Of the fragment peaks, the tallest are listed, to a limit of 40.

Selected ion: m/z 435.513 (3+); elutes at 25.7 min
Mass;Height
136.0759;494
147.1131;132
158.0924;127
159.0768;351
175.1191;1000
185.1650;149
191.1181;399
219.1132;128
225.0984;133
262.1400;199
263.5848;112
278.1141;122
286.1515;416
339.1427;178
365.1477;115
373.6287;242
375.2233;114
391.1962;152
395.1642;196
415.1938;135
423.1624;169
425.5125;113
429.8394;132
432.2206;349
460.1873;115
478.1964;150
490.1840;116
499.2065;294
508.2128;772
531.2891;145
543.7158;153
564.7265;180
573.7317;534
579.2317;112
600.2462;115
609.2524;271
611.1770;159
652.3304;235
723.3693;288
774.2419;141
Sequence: SAMPEGYVQER, carrying a calcium ion in place of two protons (+37.947 Da) at an undetermined site
Probability: 90%
From protein: Green fluorescent protein (GFP, P42212) | Protein positions: 86-96 | Measured neutral mass: 1303.517 Da
Assignments:
136.0759 → immonium Y
158.0924 → y(1)-NH3
159.0768 → b(2)
175.1191 → y(1)
286.1515 → y(2)-H2O
339.1427 → y(8)³⁺
391.1962 → int(YVQ)
415.1938 → y(3)-NH3
429.8394 → parent-NH3³⁺
432.2206 → y(3)
499.2065 → y(8)-H2O²⁺
508.2128 → y(8)²⁺
531.2891 → y(4)
564.7265 → y(9)-H2O²⁺
573.7317 → y(9)²⁺
600.2462 → y(10)-H2O²⁺
609.2524 → y(10)²⁺
611.1770 → b(6)
774.2419 → b(7)

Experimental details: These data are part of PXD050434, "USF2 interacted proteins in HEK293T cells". Derived from Homo sapiens. The sample: strain: HEK293T; material: cells; genotype: overexpression of GFP-USF2; treatment: GFP-Trap pull-down (bait GFP-USF2); extract: GFP-Trap eluate. The digest was prepared with trypsin. These are HCD spectra acquired on Orbitrap Exploris 240.